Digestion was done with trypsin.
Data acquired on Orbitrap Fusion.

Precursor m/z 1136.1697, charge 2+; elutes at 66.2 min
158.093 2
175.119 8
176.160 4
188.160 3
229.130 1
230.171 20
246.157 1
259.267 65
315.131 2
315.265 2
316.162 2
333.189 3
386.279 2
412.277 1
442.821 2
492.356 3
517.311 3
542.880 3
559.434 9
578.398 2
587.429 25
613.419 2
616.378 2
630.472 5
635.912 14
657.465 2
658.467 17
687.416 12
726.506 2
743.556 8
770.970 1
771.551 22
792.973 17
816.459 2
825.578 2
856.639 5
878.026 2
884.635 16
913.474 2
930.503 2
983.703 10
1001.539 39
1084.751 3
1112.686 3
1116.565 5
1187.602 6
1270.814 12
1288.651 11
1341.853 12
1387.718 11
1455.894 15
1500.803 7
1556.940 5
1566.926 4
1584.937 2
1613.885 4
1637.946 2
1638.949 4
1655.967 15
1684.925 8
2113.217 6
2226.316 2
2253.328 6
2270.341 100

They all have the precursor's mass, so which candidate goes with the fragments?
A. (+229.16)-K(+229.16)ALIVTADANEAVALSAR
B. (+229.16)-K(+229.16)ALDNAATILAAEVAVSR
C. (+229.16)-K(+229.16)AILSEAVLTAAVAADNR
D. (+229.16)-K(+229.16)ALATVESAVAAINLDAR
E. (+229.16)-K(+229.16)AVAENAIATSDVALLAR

A
The counts of b and y ions that match are 29 for A, 8 for B, 11 for C, 8 for D and 6 for E.

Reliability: 0.90
Peaks accounted for:
| m/z | ion |
|---|---|
| 158.093 | y1-NH3 |
| 175.119 | y1 |
| 229.130 | y2-NH3 |
| 230.171 | cleaved tag |
| 246.157 | y2 |
| 315.131 | ANE internal |
| 316.162 | y3-NH3 |
| 333.189 | y3 |
| 517.311 | y5 |
| 559.434 | a1 |
| 587.429 | b1 |
| 616.378 | y6 |
| 630.472 | a2 |
| 658.467 | b2 |
| 687.416 | y7 |
| 743.556 | a3 |
| 771.551 | b3 |
| 792.973 | b11++ |
| 816.459 | y8 |
| 856.639 | a4 |
| 878.026 | b13++ |
| 884.635 | b4 |
| 913.474 | y9-NH3 |
| 930.503 | y9 |
| 983.703 | b5 |
| 1001.539 | y10 |
| 1084.751 | b6 |
| 1116.565 | y11 |
| 1187.602 | y12 |
| 1270.814 | b8 |
| 1288.651 | y13 |
| 1341.853 | b9 |
| 1387.718 | y14 |
| 1455.894 | b10 |
| 1500.803 | y15 |
| 1556.940 | a11 |
| 1566.926 | b11-H2O |
| 1584.937 | b11 |
| 1613.885 | y16 |
| 1638.949 | b12-NH3 |
| 1655.967 | b12 |
| 1684.925 | y17 |